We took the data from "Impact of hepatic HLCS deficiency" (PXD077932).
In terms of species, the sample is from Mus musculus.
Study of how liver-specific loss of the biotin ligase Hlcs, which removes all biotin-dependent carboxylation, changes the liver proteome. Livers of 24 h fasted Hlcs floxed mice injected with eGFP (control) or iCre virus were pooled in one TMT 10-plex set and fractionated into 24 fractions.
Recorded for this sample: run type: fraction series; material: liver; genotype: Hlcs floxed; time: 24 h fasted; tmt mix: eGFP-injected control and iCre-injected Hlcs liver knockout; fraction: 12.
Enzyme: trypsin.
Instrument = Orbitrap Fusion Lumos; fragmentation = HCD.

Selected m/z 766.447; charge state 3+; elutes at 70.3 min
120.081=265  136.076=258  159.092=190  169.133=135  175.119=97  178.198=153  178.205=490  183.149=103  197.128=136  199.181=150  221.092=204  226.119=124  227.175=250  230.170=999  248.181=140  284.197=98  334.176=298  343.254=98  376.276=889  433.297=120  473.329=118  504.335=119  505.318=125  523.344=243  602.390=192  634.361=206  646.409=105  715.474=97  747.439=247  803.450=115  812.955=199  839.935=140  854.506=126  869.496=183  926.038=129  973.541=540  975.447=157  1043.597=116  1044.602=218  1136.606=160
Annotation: y1 +K[TMT6plex] (376.276), y2 +E (505.318), y3 +E (634.361), y4 +I (747.439), y6 +PE (973.541), y7 +Y (1136.606), y9^2 +MK[TMT6plex] (812.955), y10^2 +L (869.496), y11^2 +I (926.038), b2 +YG (221.092), b3 +L (334.176), int GLL (284.197), int LMK[TMT6plex] (602.390), int ILMK[TMT6plex] (715.474), imm Y (136.076), whole tag (230.170)
Likeliest peptide: YGLLILMK[TMT6plex]YPEIEEK[TMT6plex]
Posterior probability: 99%
Runners-up: none
Calculated monoisotopic mass: 2296.3158 Da
Share of listed intensity explained: 55%
Cleavages seen: 11 of 14
Protein's organism: Mus musculus
Residues whose order the peaks leave open: Y1-G2, M7-K8, P10-E11